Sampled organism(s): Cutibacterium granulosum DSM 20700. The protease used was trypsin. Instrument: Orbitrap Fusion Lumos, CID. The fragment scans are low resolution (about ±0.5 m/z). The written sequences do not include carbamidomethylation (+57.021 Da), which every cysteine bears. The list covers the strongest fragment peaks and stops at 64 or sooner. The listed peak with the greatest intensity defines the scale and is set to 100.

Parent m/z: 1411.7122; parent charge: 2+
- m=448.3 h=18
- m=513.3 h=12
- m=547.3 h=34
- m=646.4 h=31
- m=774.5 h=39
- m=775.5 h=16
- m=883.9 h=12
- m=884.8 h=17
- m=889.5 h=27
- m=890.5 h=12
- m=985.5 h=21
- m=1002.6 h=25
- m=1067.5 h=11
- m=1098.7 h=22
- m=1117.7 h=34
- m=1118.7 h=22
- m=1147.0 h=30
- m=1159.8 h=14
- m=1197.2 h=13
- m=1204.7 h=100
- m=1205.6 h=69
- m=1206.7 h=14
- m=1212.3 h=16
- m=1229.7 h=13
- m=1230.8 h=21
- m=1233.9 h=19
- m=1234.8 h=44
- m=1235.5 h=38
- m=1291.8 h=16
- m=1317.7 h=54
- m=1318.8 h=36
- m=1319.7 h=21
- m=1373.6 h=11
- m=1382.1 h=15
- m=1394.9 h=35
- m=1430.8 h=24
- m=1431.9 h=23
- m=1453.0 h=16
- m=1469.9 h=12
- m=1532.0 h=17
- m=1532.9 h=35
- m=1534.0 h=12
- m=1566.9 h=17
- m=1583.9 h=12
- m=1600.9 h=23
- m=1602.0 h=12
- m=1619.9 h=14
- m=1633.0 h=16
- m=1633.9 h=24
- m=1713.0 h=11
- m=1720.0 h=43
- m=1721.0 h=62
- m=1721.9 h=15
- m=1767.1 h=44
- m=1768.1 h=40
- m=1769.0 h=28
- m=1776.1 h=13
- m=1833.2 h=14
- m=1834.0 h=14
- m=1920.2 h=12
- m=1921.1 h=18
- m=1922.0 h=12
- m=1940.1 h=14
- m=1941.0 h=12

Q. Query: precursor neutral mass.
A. 2821.410 Da, where the mass equals 2 times (m/z − 1.00728).

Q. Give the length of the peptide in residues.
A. It has 29 residues.

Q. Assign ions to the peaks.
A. y4 at 448.3, b6-H2O at 513.3, y5 at 547.3, y6 at 646.4, y8 at 774.5, y8 iso1 at 775.5, y9 at 889.5, y9 iso1 at 890.5, y10-NH3 at 985.5, y10 at 1002.6, y11 at 1117.7, y11 iso1 at 1118.7, y23^2 at 1147.0, y12 at 1204.7, y12 iso1 at 1205.6, y24^2 at 1212.3, b14 at 1291.8, y13 at 1317.7, y13 iso1 at 1318.8, y14 at 1430.8, y14 iso1 at 1431.9, y15 at 1532.0, b17-H2O at 1600.9, b17-H2O iso1 at 1602.0, y16 at 1633.0, y17 at 1720.0, y18 at 1833.2, y18 iso1 at 1834.0, y19 at 1920.2, y19 iso1 at 1921.1

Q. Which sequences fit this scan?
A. SVAAAMPTSSSLSTTLLSDLDGAVVTDGR (99%)

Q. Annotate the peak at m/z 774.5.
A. m/z 774.5: y8, the last 8 residues (GAVVTDGR), charge 1+.

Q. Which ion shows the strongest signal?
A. Identity of m/z 1204.7: y12 - the last 12 residues (SDLDGAVVTDGR), charge 1+.